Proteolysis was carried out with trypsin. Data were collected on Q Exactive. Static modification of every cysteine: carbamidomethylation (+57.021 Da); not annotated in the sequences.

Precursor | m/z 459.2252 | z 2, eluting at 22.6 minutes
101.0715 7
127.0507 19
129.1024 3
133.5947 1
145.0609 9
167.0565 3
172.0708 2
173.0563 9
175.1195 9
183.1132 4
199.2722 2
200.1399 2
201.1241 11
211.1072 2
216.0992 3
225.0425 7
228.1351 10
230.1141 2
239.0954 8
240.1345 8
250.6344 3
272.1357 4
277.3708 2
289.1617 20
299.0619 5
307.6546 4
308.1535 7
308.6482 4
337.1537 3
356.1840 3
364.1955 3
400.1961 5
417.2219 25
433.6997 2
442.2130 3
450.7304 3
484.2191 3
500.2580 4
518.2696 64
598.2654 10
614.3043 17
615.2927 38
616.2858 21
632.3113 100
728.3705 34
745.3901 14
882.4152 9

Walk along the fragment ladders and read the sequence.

The precursor m/z of 459.2252 at charge 2+ translates to a neutral mass of 916.436 Da.

y ions: C-terminus first, starting mass water plus a proton (19.018):
y1 175.1195: +156.1017 = R
y2 289.1617: +114.0422 = N
y3 417.2219: +128.0602 = Q
y4 518.2696: +101.0477 = T
y5 632.3113: +114.0417 = N
y6 745.3901: +113.0788 = L/I
Final y -> MH+: 172.05 = maybe D + G; order not shown

These steps get as far as [172.05]LNTQNR, leaving the gaps open. Mass does not tell L from I, so L stands for either.

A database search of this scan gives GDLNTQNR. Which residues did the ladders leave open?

- GD: calculated 172.048, observed 172.05
Its calculated mass is 916.436 Da, and the precursor gives 916.436.

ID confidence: confident, 99%
Fragment matches:
y1 175.1195
y2 289.1617
y3 417.2219
y4 518.2696
y5 632.3113
y6 745.3901
b2 173.0563
y2-NH3 272.1357
y3-NH3 400.1961
y4-H2O 500.2580
y4-H2O^2+ 250.6344
y5-H2O 614.3043
y5-H2O^2+ 307.6546
y6-NH3 728.3705
y6-H2O^2+ 364.1955
a2 145.0609
int. LN-CO 200.1399
int. NT 216.0992
int. LN 228.1351
int. TQ 230.1141
Imm-Q 101.0715